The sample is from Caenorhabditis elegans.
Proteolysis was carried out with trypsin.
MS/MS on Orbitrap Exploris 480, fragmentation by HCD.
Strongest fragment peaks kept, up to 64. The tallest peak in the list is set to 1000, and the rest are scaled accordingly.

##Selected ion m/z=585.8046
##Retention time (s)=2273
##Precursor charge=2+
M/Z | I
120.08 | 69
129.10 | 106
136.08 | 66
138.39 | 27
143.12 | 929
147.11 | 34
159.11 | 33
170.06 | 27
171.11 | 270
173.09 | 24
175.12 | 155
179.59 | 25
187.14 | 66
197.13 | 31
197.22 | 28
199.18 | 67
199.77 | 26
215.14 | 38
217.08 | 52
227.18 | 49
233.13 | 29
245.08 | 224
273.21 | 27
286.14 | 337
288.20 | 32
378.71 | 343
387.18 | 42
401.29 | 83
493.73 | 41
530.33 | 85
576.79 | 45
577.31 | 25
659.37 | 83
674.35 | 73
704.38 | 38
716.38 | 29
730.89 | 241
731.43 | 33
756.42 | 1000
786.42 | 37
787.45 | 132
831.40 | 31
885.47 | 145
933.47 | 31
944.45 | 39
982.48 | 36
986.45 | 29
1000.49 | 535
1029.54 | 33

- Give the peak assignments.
  y1 = 175.12; y2 = 288.20; y3 = 401.29; y4 = 530.33; y5 = 659.37; y6 = 756.42; y6^2+ = 378.71; y7 = 885.47; y8 = 1000.49; b2 = 171.11; b3 = 286.14; y8-H2O = 982.48; a2 = 143.12; precursor-H2O^2+ = 576.79; IL-CO internal = 199.18; DE-CO internal = 217.08; IL internal = 227.18; DE internal = 245.08

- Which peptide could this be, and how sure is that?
  GIDEPEEILR
Confidence in the match: secure, 99%

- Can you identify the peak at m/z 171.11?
  The ion b2 gives the peak at m/z 171.11; it corresponds to the first 2 residues (GI), charge 1+.

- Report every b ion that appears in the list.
  b2 and b3.

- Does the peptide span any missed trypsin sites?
  Missed sites: 0.

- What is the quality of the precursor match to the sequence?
  The theoretical value, m/z 585.8037, yields a relative error of +1.6 ppm.